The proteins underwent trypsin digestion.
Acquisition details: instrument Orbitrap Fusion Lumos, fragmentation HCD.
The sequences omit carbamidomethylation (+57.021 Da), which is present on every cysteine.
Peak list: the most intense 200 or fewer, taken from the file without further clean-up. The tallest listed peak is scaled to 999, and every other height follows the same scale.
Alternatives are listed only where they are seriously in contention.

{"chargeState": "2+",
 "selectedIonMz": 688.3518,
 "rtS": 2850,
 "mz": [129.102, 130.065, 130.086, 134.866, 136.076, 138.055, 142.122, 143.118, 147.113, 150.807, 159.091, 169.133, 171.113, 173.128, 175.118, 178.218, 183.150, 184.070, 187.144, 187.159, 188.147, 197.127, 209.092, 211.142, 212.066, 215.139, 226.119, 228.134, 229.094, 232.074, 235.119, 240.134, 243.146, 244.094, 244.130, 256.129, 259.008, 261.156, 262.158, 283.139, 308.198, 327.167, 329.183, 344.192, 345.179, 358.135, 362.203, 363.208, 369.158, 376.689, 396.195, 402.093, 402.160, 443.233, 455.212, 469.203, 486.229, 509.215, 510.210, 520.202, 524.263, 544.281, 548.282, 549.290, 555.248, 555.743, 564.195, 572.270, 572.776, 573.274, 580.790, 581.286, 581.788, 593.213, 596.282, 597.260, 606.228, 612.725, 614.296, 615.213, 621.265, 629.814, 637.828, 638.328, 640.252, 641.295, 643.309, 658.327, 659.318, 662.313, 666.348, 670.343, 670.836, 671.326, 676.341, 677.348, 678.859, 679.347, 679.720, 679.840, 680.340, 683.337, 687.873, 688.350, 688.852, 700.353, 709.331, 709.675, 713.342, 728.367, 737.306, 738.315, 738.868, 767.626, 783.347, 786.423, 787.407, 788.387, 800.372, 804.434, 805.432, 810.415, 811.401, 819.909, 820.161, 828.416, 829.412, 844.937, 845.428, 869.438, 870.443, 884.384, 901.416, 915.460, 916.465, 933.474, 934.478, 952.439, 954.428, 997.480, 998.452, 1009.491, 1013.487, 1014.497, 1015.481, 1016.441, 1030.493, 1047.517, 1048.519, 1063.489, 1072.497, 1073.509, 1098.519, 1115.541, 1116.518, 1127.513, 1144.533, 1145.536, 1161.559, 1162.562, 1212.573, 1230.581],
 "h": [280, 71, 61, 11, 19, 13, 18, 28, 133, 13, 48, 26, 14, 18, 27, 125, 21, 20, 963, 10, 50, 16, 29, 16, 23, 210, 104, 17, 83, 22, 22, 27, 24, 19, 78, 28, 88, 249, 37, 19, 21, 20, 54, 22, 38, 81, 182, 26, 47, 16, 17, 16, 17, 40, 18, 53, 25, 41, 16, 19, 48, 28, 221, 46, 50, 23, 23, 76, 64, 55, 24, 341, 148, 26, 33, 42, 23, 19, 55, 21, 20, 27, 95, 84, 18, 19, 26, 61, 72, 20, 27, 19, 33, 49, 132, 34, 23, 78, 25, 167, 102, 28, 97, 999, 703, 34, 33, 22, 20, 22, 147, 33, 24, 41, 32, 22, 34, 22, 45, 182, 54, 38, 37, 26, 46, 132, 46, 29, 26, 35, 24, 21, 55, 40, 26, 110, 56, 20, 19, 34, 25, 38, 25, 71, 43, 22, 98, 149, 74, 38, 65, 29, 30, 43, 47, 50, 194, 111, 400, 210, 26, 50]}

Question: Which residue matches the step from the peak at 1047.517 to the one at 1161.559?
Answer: The two peaks differ by 114.042; this matches asparagine (N), residue mass 114.043.

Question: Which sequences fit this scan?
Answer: TLNNEKQWTNK (99%)

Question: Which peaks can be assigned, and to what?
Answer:
mz,ion
129.102,y_1-H2O
130.086,y_1-NH3
147.113,y_1
159.091,imm W
187.144,a_2
188.147,a_2 iso1
197.127,b_2-H2O
215.139,b_2
228.134,internal-LN
229.094,internal-NN
243.146,y_2-H2O
244.094,internal-NE
244.130,y_2-NH3
261.156,y_2
262.158,y_2 iso1
329.183,b_3
344.192,y_3-H2O
345.179,y_3-NH3
358.135,internal-NNE
362.203,y_3
363.208,y_3 iso1
486.229,internal-NNEK
524.263,y_8(2+)
548.282,y_4
549.290,y_4 iso1
555.248,b_5-NH3
572.270,b_5
573.274,b_5 iso1
581.286,y_9(2+)
581.788,y_9(2+) iso1
637.828,y_10(2+)
638.328,y_10(2+) iso1
658.327,y_5-H2O
659.318,y_5-NH3
676.341,y_5
677.348,y_5 iso1
679.347,prec-H2O(2+)
679.840,prec-NH3(2+)
680.340,prec-NH3(2+) iso1
683.337,b_6-NH3
688.350,prec(2+)
688.852,prec(2+) iso1
700.353,b_6
786.423,y_6-H2O
787.407,y_6-NH3
804.434,y_6
805.432,y_6 iso1
810.415,b_7-H2O
811.401,b_7-NH3
828.416,b_7
915.460,y_7-H2O
916.465,y_7-H2O iso1
933.474,y_7
934.478,y_7 iso1
997.480,b_8-NH3
1014.497,b_8
1030.493,y_8-NH3
1047.517,y_8
1048.519,y_8 iso1
1098.519,b_9-NH3
1115.541,b_9
1144.533,y_9-NH3
1145.536,y_9-NH3 iso1
1161.559,y_9
1162.562,y_9 iso1
1212.573,b_10-NH3